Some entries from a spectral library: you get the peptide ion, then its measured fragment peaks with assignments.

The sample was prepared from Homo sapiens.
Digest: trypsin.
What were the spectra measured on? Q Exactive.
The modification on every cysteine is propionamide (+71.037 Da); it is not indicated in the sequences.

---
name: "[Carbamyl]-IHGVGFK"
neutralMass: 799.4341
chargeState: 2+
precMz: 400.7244
mz_values: [799.449, 757.431, 644.347, 643.416, 531.325, 517.310, 507.291, 498.245, 490.241, 470.250, 450.267, 427.228, 410.238, 404.224, 384.258, 382.216, 351.208, 351.176, 333.189, 315.175, 294.181, 294.153, 271.176, 251.149, 244.165, 241.154, 234.123, 227.174, 225.195, 223.154, 213.159, 207.112, 201.123, 199.180, 197.128, 195.087, 191.117, 187.107, 185.164, 185.128, 183.148, 175.118, 169.133, 166.061, 159.076, 157.133, 157.097, 147.112, 143.118, 136.075, 130.086, 129.102, 120.081, 115.086, 111.092, 110.071, 104.053, 101.071, 87.055, 86.097, 84.081, 74.060, 72.081, 70.065]
intensity_values: [291, 83, 676, 72, 90, 84, 250, 72, 27, 58, 30, 38, 117, 53, 34, 29, 27, 68, 40, 41, 32, 71, 52, 93, 64, 126, 42, 57, 49, 35, 30, 65, 41, 84, 35, 45, 27, 39, 58, 34, 44, 443, 29, 84, 31, 43, 35, 372, 59, 179, 275, 705, 251, 69, 34, 452, 107, 35, 37, 1000, 350, 39, 185, 245]
ann: [null, null, "y6", null, null, null, "y5", null, null, null, "y4", null, null, null, null, null, "y3", "b3", "y3-18", null, "y2", "b2", null, null, null, null, null, null, null, null, null, null, null, null, null, "internal HG", null, null, null, null, null, null, null, null, null, null, "b1", "y1", null, null, "y1-17", "a1", "immonium F", null, null, "immonium H", null, null, null, "immonium L/I", "immonium K-17", null, "immonium V", null]
Match confidence: 90%

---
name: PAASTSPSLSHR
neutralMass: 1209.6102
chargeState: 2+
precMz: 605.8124
mz_values: [1249.237, 1211.602, 1211.585, 1166.519, 1148.515, 1057.055, 922.449, 884.451, 874.243, 783.425, 783.408, 724.418, 696.377, 645.289, 599.322, 597.265, 596.754, 578.296, 563.319, 521.762, 519.244, 479.236, 462.230, 444.214, 425.261, 410.202, 409.165, 399.205, 392.204, 371.117, 348.692, 346.687, 343.233, 327.165, 309.155, 288.202, 284.123, 282.166, 256.129, 240.134, 230.113, 201.122, 189.087, 175.119, 173.056, 169.097, 159.076, 155.081, 147.112, 145.060, 143.081, 141.102, 130.086, 129.102, 127.086, 110.071, 102.055, 86.097, 84.081, 84.044, 74.060, 72.081, 71.523, 70.066]
intensity_values: [17, 114, 31, 40, 62, 16, 33, 16, 12, 13, 109, 12, 321, 14, 11, 46, 17, 12, 19, 11, 38, 12, 13, 13, 136, 26, 11, 21, 20, 21, 30, 11, 37, 103, 75, 65, 20, 10, 15, 392, 13, 10, 31, 277, 120, 810, 26, 36, 68, 100, 12, 613, 18, 156, 39, 186, 126, 79, 94, 16, 30, 70, 142, 1000]
ann: [null, null, null, null, null, null, null, "y8", null, null, "y7", null, "y6", null, "y5", null, null, null, null, "y10^2+", null, null, null, null, null, "b5-18", null, "y3", "y7^2+", null, "y6^2+", null, null, "b4", "b4-18", null, null, null, null, "b3", "internal AAS", "internal SL", "internal ST", "y1", null, "b2", "internal AS", null, null, null, "internal AA", "a2", null, null, null, "immonium H", null, "immonium L/I", null, null, "immonium T", null, null, "immonium P"]
Match confidence: 99%